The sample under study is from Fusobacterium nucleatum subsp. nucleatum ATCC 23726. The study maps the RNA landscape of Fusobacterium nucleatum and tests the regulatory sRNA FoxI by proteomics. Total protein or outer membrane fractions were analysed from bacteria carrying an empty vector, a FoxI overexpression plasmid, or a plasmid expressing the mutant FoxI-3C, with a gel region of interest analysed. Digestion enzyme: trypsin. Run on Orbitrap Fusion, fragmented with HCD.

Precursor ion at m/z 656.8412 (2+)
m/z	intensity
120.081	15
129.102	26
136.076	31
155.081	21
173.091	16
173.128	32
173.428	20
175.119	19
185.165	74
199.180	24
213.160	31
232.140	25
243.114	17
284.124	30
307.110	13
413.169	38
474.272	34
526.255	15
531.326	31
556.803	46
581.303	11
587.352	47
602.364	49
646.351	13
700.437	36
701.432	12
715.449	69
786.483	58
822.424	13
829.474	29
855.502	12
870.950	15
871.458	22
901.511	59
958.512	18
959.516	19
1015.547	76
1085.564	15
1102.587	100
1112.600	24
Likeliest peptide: EAPGEEIILEGR (confident, 99%)
Molecular formula: C56H93N15O21
Bonds covered: 9 of 11
Protein match: Inosine-5'-monophosphate dehydrogenase (guaB, D5RBF8)
Species: Fusobacterium nucleatum
Observed mass: 1311.668 Da
Matched peaks: 173.091 a2 | 175.119 y1 | 232.140 y2 | 284.124 internal PGE | 413.169 internal PGEE | 474.272 y4 | 526.255 internal PGEEI | 556.803 y10++ | 587.352 y5 | 700.437 y6 | 829.474 y7 | 958.512 y8 | 959.516 y8 iso1 | 1015.547 y9 | 1112.600 y10
Further peaks fit a co-eluting peptide: LVSNNALAGSVLR, charge 2, m/z 657.38; its peaks: 213.160 b2 | 531.326 y5 | 602.364 y6 | 715.449 y7 | 786.483 y8